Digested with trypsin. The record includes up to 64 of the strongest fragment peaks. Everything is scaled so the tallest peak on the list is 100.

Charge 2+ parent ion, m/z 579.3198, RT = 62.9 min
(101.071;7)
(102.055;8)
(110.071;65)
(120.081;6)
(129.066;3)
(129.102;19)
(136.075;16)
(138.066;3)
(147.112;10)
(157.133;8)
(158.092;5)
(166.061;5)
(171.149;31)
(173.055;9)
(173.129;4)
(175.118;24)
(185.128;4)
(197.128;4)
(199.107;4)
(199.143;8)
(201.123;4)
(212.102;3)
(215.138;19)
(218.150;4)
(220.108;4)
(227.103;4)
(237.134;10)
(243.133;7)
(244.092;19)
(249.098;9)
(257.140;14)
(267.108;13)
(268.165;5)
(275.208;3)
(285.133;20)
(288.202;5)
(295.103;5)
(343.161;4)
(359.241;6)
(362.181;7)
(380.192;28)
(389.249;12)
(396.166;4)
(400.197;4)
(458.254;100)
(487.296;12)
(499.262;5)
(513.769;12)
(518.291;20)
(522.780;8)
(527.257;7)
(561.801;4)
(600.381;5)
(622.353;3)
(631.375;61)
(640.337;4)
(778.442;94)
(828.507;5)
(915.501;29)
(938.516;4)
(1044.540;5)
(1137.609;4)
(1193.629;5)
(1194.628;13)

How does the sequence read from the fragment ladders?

The 2+ precursor at m/z 579.3198 corresponds to a neutral mass of 1156.625 Da.

Take water plus a proton (19.018) as the start and read the y series from the C-terminus:
y1 175.118: +156.100 = R
y2 288.202: +113.084 = L/I
y3 389.249: +101.047 = T
y4 518.291: +129.042 = E
y5 631.375: +113.084 = L/I
y6 778.442: +147.067 = F
y7 915.501: +137.059 = H
y8 1044.540: +129.039 = E
What is left from the last y ion to MH+: 113.09 = L/I

b ions, from the N-terminus, starting at a proton (1.007):
b2 243.133: +242.126 = possibly E + L/I, or K + N
b3 380.192: +137.059 = H
b4 527.257: +147.065 = F
b5 640.337: +113.080 = L/I

The matched peptide reads LEHFLETIR and has a calculated mass of 1156.624 Da. The steps do not tell L from I, so the letters chosen there are not shown by the ladders.

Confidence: 99%
Peak labels: y7^2+ (458.254) | y6 (778.442) | immonium H (110.071) | y5 (631.375) | y7 (915.501) | b3 (380.192) | y1 (175.118) | y4 (518.291) | int. HF (285.133) | a2 (215.138) | int. HF-CO (257.140) | int. EH (267.108) | y3 (389.249) | y8-H2O^2+ (513.769) | int. EH-H2O (249.098) | immonium E (102.055) | y8^2+ (522.780) | b2 (243.133) | b3-H2O (362.181) | b4 (527.257) | immonium F (120.081) | a4 (499.262) | y1-NH3 (158.092) | y8 (1044.540) | y2 (288.202) | b5 (640.337)